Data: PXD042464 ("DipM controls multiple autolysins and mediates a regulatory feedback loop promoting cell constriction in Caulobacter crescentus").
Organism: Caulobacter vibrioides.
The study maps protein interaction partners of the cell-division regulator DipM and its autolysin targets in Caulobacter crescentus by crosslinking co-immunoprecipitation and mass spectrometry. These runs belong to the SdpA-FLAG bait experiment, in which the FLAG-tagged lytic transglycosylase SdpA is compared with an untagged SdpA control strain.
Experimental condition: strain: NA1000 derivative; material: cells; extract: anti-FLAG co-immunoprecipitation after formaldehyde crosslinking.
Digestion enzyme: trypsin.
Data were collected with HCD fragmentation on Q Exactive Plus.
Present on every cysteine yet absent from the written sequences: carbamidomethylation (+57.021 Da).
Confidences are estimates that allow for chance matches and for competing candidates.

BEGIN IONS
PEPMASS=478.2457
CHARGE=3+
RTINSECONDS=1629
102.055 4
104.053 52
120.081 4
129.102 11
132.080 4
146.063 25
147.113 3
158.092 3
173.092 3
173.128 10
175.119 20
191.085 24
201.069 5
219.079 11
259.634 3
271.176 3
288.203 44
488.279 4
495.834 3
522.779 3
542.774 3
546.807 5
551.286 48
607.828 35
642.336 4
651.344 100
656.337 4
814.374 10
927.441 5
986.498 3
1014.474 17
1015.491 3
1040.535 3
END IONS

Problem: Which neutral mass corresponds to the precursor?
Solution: Subtract 1.00728 from the m/z and multiply the result by 3: 1431.715 Da.

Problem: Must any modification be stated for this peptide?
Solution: Negative.

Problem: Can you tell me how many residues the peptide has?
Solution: A total of 13 residues.

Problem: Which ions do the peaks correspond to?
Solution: 175.119 y1 | 288.203 y2 | 488.279 y4 | 522.779 y9(2+) | 551.286 y10(2+) | 607.828 y11(2+) | 651.344 y12(2+) | 219.079 b2 | 158.092 y1-17 | 271.176 y2-17 | 542.774 y10-17(2+) | 642.336 y12-18(2+) | 201.069 b2-18 | 927.441 b9-18 | 191.085 a2 | 102.055 immonium E | 104.053 immonium M

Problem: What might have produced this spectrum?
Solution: MSLGGVRDEAEIR, confident

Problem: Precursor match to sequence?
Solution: Using the theoretical m/z of 478.2453, one obtains an error of +0.9 ppm.

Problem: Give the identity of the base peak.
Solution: For m/z 651.344, the assignment is y12(2+): the last 12 residues (SLGGVRDEAEIR), charge 2+.

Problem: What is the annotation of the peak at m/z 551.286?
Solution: m/z 551.286 is labelled y10(2+), which refers to the last 10 residues (GGVRDEAEIR), charge 2+.